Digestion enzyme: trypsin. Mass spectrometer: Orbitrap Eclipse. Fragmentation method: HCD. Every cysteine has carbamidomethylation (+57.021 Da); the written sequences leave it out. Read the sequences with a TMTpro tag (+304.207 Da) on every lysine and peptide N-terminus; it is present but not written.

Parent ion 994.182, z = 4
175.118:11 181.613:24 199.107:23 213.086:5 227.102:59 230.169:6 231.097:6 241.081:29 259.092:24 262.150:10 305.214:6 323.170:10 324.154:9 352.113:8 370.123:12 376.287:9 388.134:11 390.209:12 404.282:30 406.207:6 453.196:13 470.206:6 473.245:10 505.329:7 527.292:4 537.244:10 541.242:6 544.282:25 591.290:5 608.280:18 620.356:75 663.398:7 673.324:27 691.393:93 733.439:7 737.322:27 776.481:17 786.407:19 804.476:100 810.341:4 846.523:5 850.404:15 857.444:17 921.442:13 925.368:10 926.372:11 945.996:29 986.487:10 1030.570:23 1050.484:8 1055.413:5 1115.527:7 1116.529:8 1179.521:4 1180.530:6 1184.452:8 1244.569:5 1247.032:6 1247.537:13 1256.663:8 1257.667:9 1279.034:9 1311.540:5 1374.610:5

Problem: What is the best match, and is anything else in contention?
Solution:
1) VTDALPEPEPPGAM[+15.9949]AAS[+79.9663]EDEEEEEEALEAM[+15.9949]QSR | 99%

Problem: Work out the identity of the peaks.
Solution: 804.476 (b5), 691.393 (b4), 620.356 (b3), 227.102 (int PE), 404.282 (b1), 241.081 (int EE-H2O), 673.324 (y6-CH4SO), 737.322 (y6), 544.282 (y5-CH4SO), 259.092 (int EE), 199.107 (int PE-CO), 1030.570 (b7), 786.407 (y7-CH4SO), 608.280 (y5), 776.481 (a5), 857.444 (y8-CH4SO), 850.404 (y7), 921.442 (y8), 453.196 (int PEPE), 370.123 (int EEE-H2O), 390.209 (y3), 175.118 (y1), 388.134 (int EEE), 537.244 (y4), 323.170 (int PPGA), 262.150 (y2), 473.245 (y4-CH4SO), 986.487 (y9-CH4SO), 376.287 (a1), 324.154 (int PEP), 1257.667 (b9 isotope), 1050.484 (y9), 1256.663 (b9), 1116.529 (y10-CH4SO isotope), 1115.527 (y10-CH4SO), 663.398 (a4), 505.329 (b2), 305.214 (cleaved tag), 1180.530 (y10 isotope), 231.097 (int EE-CO), 470.206 (int PPGAM[+15.9949]), 541.242 (int PPGAM[+15.9949]A), 1244.569 (y11-CH4SO), 1179.521 (y10)

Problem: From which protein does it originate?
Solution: Charged multivesicular body protein 3 (CHMP3, Q9Y3E7), residues 184 to 216.

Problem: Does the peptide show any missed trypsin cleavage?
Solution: None were missed.

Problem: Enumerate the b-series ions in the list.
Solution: b1, b2, b3, b4, b5, b7 and b9.